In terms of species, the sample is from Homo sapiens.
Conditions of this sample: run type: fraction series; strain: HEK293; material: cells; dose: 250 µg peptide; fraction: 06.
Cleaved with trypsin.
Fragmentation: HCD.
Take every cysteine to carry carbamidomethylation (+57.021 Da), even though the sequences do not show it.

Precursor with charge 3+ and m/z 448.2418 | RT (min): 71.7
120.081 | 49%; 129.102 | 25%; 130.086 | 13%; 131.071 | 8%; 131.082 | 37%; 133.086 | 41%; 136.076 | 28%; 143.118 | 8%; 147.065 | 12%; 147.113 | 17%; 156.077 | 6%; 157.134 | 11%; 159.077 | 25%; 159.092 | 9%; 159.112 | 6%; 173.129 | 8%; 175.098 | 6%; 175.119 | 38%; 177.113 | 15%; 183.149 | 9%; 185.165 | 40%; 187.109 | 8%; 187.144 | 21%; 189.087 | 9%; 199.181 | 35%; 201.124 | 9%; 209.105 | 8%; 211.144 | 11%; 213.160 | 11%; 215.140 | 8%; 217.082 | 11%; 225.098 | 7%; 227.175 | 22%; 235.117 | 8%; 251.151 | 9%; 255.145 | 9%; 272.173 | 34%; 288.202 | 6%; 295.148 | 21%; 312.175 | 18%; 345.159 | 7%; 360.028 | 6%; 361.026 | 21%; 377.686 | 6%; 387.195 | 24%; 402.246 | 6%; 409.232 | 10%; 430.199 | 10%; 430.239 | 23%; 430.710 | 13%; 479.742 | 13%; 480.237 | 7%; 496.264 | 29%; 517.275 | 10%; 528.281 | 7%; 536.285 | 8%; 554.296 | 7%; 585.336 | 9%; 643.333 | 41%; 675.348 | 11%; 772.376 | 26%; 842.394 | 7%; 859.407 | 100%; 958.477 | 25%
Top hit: SAILVSEFSHPR
Match confidence: 0.99
Modifications: none; Molecular formula: C60H95N17O18; Cleavages seen: 9 of 11; Neutral mass: 1341.704 Da; Order not fixed by the main ion series: S1-A2
Fragment assignments: imm F (120.081), a2 (131.082), b2 (159.077), int(VS-CO) (159.112), y1 (175.119), int(LV-CO) (185.165), int(VS) (187.109), int(SE-CO) (189.087), int(IL-CO) (199.181), int(LV) (213.160), int(SE) (217.082), int(SH) (225.098), int(IL) (227.175), int(HP) (235.117), y2-NH3 (255.145), y2 (272.173), y6-H2O++ (377.686), y3 (409.232), y8++ (479.742), y4 (496.264), y5 (643.333), y6 (772.376), y7 (859.407), y8 (958.477)